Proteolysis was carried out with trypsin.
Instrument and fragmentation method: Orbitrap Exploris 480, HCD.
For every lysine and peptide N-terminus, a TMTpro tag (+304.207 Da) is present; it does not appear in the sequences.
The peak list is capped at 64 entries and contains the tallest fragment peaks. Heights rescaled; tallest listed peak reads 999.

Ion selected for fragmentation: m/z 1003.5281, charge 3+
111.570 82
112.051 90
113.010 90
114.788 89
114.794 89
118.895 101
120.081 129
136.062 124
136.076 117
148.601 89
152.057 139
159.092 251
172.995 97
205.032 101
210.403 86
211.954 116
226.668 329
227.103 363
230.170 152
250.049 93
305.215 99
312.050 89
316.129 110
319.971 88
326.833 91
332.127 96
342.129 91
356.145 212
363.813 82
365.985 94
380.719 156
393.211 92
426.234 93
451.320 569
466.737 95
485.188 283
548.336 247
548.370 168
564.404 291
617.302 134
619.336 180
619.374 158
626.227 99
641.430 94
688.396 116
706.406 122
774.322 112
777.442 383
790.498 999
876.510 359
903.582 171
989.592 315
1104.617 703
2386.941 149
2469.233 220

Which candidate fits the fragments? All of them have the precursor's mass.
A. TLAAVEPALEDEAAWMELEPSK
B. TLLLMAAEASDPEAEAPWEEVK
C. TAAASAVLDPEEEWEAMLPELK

C, sequence TAAASAVLDPEEEWEAMLPELK. b and y ions matched in the spectrum: 1 for A, 1 for B and 11 for C.

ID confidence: confident, 99%
Peaks accounted for: 159.092 -> immonium W, 227.103 -> internal PE, 305.215 -> cleaved tag, 316.129 -> internal EW, 332.127 -> internal EAM, 342.129 -> internal DPE, 356.145 -> internal PEE, 451.320 -> y1, 485.188 -> internal PEEE, 548.336 -> b3, 564.404 -> y2, 619.374 -> b4, 688.396 -> b5-H2O, 706.406 -> b5, 777.442 -> b6, 790.498 -> y4, 876.510 -> b7, 903.582 -> y5, 989.592 -> b8, 1104.617 -> b9